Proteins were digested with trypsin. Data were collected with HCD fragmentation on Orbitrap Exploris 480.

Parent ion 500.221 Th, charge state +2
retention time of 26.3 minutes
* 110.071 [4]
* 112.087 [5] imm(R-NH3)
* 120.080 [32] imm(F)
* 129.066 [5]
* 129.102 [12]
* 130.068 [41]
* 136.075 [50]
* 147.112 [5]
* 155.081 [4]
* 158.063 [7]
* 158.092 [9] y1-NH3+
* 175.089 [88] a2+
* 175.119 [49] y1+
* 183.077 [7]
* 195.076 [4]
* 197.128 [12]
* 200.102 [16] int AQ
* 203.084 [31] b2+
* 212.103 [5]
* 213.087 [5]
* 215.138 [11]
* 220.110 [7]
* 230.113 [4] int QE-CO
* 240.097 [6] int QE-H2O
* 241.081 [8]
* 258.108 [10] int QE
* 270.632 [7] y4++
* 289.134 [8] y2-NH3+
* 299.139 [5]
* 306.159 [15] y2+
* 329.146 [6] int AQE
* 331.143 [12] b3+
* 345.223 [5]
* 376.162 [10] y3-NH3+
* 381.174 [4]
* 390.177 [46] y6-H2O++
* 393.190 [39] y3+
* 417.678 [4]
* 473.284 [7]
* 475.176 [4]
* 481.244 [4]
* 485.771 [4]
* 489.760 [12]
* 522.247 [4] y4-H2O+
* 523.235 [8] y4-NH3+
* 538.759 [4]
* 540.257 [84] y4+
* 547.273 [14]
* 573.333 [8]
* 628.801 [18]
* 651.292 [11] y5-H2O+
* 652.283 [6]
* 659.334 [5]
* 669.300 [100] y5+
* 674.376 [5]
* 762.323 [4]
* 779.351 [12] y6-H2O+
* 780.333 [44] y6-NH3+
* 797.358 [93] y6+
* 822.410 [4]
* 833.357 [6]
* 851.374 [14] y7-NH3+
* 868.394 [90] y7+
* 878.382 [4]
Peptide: MAQEFSMR
Estimated confidence: near certain, 99%
Chemical formula: C41H66N12O13S2
Calculated mass: 998.4314 Da
Intensity explained: 73%
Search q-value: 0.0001
Stretches of unproven order: none